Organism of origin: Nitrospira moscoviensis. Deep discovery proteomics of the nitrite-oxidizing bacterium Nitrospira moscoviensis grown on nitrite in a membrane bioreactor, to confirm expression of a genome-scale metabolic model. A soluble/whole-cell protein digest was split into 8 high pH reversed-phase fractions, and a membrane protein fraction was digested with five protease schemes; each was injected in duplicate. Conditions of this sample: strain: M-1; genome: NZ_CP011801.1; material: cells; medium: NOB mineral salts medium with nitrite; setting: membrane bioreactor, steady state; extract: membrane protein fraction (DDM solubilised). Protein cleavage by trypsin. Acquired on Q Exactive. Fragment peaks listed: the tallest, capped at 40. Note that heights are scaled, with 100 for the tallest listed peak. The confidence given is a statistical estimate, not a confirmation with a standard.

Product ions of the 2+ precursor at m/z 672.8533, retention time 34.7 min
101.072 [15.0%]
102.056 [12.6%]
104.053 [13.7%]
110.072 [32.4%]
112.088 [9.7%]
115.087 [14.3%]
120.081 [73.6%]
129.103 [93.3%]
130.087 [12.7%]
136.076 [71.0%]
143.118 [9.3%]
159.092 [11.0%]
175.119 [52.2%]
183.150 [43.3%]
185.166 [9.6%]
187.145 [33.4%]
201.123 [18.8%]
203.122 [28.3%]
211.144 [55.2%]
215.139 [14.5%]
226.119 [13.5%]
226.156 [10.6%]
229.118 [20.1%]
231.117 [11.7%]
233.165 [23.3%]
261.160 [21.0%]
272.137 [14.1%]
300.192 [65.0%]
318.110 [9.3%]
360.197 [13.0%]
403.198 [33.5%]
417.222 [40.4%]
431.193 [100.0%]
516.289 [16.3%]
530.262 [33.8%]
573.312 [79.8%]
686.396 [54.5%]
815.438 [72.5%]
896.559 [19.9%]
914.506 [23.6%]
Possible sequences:
- GASTGGVELMLPGR 0.65
- another sequence or form 0.35
Precursor neutral mass: 1343.692 Da
Fragment annotation: {"a2": 101.072, "immonium E": 102.056, "immonium M": 104.053, "y1": 175.119, "b6": 431.193, "b7": 530.262, "y5": 573.312, "y6": 686.396, "y7": 815.438, "y8": 914.506}